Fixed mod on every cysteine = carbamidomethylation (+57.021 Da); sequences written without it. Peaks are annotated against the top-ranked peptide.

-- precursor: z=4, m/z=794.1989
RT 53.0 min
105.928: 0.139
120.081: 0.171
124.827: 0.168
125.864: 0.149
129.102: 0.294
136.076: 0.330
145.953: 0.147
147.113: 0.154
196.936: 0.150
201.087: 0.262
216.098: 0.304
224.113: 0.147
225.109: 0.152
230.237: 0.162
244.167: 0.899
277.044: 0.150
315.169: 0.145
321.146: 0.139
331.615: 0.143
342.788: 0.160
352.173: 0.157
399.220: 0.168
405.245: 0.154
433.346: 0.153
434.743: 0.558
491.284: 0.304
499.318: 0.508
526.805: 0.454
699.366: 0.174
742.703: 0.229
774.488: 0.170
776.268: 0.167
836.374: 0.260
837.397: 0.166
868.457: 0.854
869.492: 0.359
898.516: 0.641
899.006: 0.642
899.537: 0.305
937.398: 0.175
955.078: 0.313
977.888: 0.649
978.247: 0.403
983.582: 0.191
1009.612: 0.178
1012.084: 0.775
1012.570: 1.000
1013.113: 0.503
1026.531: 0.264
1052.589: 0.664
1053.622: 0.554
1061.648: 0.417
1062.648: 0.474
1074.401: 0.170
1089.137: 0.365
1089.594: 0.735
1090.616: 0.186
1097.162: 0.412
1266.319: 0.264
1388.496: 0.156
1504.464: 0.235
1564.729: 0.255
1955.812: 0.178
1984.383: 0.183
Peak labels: y2 at 244.167, b9 at 868.457, y19++ at 1012.084, b11 at 1052.589, y17++ at 898.516, b9++ at 434.743, y9++ at 499.318, b11++ at 526.805, b10++ at 491.284, y1-H2O at 129.102, b2 at 201.087, b8++ at 399.220, y1 at 147.113, int NIS at 315.169
Sequence: AEVARAQAALAVNISAARGLQDVLRTNLGPK, fairly high
Share of listed intensity explained: 33%
Bond coverage: 10 of 30
Protein: T-complex protein 1 subunit zeta (CCT6A, P40227)
Precursor neutral mass: 3172.766 Da
Stretches of unproven order: A1-E2, V3-A8, N13-I14, S15-D22, V23-G29

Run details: The sample comes from Homo sapiens. Proteins were proteolysed with trypsin. Spectra were acquired by HCD fragmentation.